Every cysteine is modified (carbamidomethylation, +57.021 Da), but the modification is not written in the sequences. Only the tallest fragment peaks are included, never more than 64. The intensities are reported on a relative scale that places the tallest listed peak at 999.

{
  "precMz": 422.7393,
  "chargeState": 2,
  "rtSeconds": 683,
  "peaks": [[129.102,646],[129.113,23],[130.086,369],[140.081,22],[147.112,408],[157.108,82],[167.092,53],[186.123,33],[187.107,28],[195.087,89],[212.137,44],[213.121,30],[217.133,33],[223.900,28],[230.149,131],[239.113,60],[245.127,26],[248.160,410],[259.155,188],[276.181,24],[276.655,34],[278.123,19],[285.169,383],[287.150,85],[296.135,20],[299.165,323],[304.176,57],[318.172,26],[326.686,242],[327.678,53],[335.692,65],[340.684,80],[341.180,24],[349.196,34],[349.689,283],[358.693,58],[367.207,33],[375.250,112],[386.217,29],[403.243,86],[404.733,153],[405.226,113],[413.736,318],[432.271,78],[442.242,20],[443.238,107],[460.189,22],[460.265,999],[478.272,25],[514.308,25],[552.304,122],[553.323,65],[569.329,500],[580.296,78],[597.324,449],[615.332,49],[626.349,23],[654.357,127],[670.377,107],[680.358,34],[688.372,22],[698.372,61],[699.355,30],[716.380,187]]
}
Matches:
* RFVGHTK | 0.99
Monoisotopic mass: 843.4715 Da
Bonds covered: 6 of 6
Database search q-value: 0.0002
Organism: Mus musculus
Marked peaks:
129.102,y1-H2O
129.113,a1
130.086,y1-NH3
147.112,y1
167.092,internal-GH-CO
195.087,internal-GH
230.149,y2-H2O
239.113,internal-HT
248.160,y2
276.181,a2
278.123,internal-GHT-H2O
287.150,b2-NH3
296.135,internal-GHT
299.165,b5^2+
304.176,b2
340.684,b6-H2O^2+
341.180,b6-NH3^2+
349.689,b6^2+
367.207,y3-H2O
375.250,a3
386.217,b3-NH3
403.243,b3
413.736,p-H2O^2+
432.271,a4
442.242,y4
443.238,b4-NH3
460.265,b4
569.329,a5
580.296,b5-NH3
597.324,b5
670.377,a6
680.358,b6-H2O
688.372,y6
698.372,b6

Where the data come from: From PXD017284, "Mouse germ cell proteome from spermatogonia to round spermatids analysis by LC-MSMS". Species sampled: Mus musculus. Recorded for this sample: material: male germ cells; fraction: fraction 5. Protein cleavage by trypsin. Setup: Q Exactive HF, HCD.